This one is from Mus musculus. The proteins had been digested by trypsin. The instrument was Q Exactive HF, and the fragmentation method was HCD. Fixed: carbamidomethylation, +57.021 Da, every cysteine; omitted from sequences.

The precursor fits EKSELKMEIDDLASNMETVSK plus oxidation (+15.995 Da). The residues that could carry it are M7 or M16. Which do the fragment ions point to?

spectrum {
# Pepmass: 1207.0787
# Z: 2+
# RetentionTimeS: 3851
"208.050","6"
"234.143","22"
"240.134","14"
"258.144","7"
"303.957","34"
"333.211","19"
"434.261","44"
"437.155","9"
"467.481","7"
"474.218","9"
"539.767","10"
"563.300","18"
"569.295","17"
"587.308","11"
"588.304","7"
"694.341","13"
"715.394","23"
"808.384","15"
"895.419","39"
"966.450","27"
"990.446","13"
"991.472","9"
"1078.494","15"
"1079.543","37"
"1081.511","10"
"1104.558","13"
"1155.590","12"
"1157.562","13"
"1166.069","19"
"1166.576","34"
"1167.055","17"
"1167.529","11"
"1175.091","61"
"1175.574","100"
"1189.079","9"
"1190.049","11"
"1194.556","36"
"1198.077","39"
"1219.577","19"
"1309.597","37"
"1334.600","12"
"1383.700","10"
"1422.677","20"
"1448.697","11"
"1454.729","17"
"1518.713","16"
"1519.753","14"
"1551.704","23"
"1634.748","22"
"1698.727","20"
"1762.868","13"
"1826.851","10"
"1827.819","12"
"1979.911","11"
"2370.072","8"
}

Answer: M7 (EKSELKM[+15.9949]EIDDLASNMETVSK). On the basis of y8 at 895.419, y10 at 1079.543 and y12 at 1309.597, the site that fits is M7, not M16.

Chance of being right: 99%
Ion assignments: 234.143: y2 | 240.134: b2-H2O | 258.144: b2 | 333.211: y3 | 434.261: y4 | 474.218: b4 | 563.300: y5 | 569.295: b5-H2O | 587.308: b5 | 694.341: y6 | 715.394: b6 | 808.384: y7 | 895.419: y8 | 966.450: y9 | 990.446: b17 2+ | 991.472: b8 | 1078.494: y19 2+ | 1079.543: y10 | 1081.511: b19-H2O 2+ | 1104.558: b9 | 1155.590: b10-CH4SO | 1194.556: y11 | 1198.077: parent-H2O 2+ | 1219.577: b10 | 1309.597: y12 | 1334.600: b11 | 1383.700: b12-CH4SO | 1422.677: y13 | 1454.729: b13-CH4SO | 1518.713: b13 | 1551.704: y14 | 1634.748: y15-CH4SO | 1698.727: y15 | 1826.851: y16 | 1979.911: b17